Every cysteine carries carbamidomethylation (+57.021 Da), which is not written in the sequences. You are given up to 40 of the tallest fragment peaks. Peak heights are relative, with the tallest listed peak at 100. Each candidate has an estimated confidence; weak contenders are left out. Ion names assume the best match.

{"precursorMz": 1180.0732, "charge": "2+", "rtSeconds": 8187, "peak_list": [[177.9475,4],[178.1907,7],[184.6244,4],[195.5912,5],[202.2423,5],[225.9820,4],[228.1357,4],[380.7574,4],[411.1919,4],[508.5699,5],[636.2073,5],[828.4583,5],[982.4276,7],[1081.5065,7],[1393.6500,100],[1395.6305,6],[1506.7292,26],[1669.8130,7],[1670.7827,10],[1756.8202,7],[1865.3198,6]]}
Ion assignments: {"982.4276": "y8", "1081.5065": "y9 +V", "1393.6500": "y12 +PSQ", "1506.7292": "y13 +L", "1669.8130": "y14 +Y", "1756.8202": "y15 +S", "228.1357": "internal-QV"}
Ranked matches:
  VLMASTSYLPSQVTEMFNQGR (prob. 90%)
Molecular formula: C102H163N27O33S2
Theoretical neutral mass: 2358.1348 Da
Intensity explained: 68%
Cleavages seen: 6 of 20
Protein: WD repeat domain phosphoinositide-interacting protein 2 (WIPI2, Q9Y4P8)
Order taken from the database: V1-T6, P10-Q12, T14-R21

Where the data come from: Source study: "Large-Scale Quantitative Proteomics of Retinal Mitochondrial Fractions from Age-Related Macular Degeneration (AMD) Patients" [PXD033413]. The origin of the sample is Homo sapiens. Sample details: material: retinal pigment epithelium, organelle-enriched fraction; clinical group: no AMD (Minnesota Grading System stage 1). Proteins were proteolysed with trypsin. The instrument used was Orbitrap Fusion Lumos.